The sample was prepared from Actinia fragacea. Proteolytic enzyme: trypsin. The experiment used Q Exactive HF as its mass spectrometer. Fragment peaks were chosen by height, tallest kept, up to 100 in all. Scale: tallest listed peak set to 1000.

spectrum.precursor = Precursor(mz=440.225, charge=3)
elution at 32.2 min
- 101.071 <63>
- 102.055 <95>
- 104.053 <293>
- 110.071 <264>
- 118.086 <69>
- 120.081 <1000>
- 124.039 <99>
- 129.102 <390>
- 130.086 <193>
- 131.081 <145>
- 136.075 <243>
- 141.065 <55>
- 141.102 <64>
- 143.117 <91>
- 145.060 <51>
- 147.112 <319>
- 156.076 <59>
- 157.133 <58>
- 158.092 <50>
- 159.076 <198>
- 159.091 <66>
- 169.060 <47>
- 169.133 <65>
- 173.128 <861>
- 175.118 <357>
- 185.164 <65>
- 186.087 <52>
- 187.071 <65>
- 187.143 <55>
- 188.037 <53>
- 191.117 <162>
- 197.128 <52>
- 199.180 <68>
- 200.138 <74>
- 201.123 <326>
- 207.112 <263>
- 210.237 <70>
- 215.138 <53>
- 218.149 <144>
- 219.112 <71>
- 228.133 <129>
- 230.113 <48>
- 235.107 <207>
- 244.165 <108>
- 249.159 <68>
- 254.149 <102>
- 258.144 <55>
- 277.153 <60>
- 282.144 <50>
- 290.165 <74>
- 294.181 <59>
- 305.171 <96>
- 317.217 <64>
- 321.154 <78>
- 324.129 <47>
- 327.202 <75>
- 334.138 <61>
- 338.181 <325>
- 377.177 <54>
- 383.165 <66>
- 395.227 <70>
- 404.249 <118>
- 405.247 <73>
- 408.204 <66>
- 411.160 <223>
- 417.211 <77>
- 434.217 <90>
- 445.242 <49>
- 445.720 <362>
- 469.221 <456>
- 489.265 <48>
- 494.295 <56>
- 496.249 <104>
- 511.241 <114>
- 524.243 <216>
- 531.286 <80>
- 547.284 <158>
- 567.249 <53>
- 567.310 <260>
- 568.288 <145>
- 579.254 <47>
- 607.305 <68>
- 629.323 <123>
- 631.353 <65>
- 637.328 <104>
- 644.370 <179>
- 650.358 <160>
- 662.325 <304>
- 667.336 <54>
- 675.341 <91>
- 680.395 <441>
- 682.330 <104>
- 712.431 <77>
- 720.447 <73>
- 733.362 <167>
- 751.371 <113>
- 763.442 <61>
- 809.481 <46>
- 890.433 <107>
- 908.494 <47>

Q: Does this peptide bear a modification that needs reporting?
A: No, none to report.

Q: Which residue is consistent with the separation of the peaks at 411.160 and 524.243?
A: The residue mass of leucine or isoleucine (L/I) is 113.084, which matches the gap of 113.083.

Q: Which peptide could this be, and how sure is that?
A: SGEHIINVMYR
ID confidence: 99%

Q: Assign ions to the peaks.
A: {"175.118": "y1", "338.181": "y2", "469.221": "y3", "568.288": "y4", "682.330": "y5", "908.494": "y7", "145.060": "b2", "411.160": "b4", "524.243": "b5", "637.328": "b6", "751.371": "b7", "158.092": "y1-NH3", "321.154": "y2-NH3", "607.305": "y10-H2O++", "733.362": "b7-H2O", "417.211": "b8-NH3++", "383.165": "a4", "496.249": "a5", "434.217": "precursor-H2O+++", "324.129": "int. GEH", "327.202": "int. INV", "102.055": "imm(E)", "104.053": "imm(M)", "110.071": "imm(H)", "136.075": "imm(Y)"}

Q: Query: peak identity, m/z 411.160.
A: The m/z 411.160 peak is b4, meaning the first 4 residues (SGEH), charge 1+.

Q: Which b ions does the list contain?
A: b2, b4, b5, b6 and b7.

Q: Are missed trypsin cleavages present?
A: No missed sites.